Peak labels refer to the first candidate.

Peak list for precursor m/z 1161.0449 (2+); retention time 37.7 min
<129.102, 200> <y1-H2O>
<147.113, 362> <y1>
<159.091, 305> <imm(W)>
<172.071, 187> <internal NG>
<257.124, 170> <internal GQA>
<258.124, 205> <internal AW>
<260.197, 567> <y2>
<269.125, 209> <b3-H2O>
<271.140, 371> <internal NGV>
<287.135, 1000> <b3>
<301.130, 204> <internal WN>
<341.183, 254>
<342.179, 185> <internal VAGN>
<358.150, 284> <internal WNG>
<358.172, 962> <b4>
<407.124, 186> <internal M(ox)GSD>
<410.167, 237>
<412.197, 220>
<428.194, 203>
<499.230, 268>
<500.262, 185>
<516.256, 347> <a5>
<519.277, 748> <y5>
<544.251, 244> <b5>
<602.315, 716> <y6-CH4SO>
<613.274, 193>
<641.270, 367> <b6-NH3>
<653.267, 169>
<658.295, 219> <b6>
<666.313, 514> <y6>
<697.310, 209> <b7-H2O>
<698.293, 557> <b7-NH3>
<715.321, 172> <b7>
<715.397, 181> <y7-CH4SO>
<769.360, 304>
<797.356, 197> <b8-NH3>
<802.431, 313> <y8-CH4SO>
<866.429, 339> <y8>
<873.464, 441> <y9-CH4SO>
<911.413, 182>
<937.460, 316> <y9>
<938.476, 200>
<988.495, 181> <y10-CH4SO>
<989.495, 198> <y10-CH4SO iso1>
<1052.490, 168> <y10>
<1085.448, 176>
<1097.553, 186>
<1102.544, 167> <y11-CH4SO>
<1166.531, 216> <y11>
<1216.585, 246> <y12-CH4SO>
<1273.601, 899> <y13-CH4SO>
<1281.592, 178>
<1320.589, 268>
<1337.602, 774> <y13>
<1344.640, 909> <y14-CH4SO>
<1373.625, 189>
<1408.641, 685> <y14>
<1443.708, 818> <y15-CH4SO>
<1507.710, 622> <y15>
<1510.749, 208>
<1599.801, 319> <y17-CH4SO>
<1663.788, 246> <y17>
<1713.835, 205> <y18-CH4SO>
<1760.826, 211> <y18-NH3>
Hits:
1. TGQAWNGVVAGNNDASLM(ox)GSDIK: very strong, 99%
Calculated mass: 2320.0754 Da
Error: -0.1 ppm
Intensity explained: 83%
Bonds covered: 16 of 22
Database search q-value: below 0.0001
Observed mass: 2320.075 Da

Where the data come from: Organism: Prevotella intermedia ATCC 25611 = DSM 20706. The sample: strain: ATCC 25611; medium: brain-heart infusion and tryptic soy broth with hemin, vitamin K and cysteine; time: 24 h growth. The proteins underwent trypsin digestion. The experiment used Orbitrap Fusion Lumos as its mass spectrometer.